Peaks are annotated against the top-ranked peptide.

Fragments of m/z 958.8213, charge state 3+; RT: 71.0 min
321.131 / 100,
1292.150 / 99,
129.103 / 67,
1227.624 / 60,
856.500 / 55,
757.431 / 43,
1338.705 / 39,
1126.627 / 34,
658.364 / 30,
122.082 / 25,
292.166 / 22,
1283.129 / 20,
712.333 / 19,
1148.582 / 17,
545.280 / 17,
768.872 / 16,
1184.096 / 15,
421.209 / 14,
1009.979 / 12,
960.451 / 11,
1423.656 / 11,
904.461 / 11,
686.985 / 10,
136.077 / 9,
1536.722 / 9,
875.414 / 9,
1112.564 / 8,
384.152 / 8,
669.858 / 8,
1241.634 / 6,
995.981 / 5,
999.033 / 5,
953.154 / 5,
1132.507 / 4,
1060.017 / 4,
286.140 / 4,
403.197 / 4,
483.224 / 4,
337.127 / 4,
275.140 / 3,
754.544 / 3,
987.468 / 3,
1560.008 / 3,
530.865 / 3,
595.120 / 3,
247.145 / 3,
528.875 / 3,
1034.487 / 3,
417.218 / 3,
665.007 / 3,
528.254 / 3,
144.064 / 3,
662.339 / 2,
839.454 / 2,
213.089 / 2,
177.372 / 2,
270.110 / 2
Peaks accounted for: y3 417.218, y4 545.280, y5 658.364, y6 757.431, y7 856.500, y10 1126.627, y12 1338.705, y12²⁺ 669.858, y17²⁺ 999.033, y20²⁺ 1148.582, y21²⁺ 1184.096, y22²⁺ 1227.624, y23²⁺ 1292.150, y24³⁺ 904.461, b2 292.166, b3 421.209, b9 1034.487, b12 1423.656, b12²⁺ 712.333, b13 1536.722, b13²⁺ 768.872, b17²⁺ 960.451, b18²⁺ 1009.979, y4-NH3 528.254, y23-H2O²⁺ 1283.129, b2-NH3 275.140, b3-H2O 403.197, parent-NH3³⁺ 953.154, PDG internal 270.110, PDGN internal 384.152, immonium Y 136.077
Putative peptide: YKESAANNRPYELPDGNVVVIQNQR
Estimated probability: 99%
Elemental formula: C124H196N38O41 | Intensity explained: 68% | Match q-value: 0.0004 | Residues the ladder does not order: A6-N8, P10-E12, P14-D15, G16-N17, N23-R25

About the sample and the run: The sample is from Paramecium tetraurelia. Sample conditions: material: whole-cell extract; time: beginning of sexual cycle (meiosis); medium: WGP medium, then starved; extract: anti-FLAG immunoprecipitate. Digest: trypsin. The mass spectrometer used for acquisition was Q Exactive.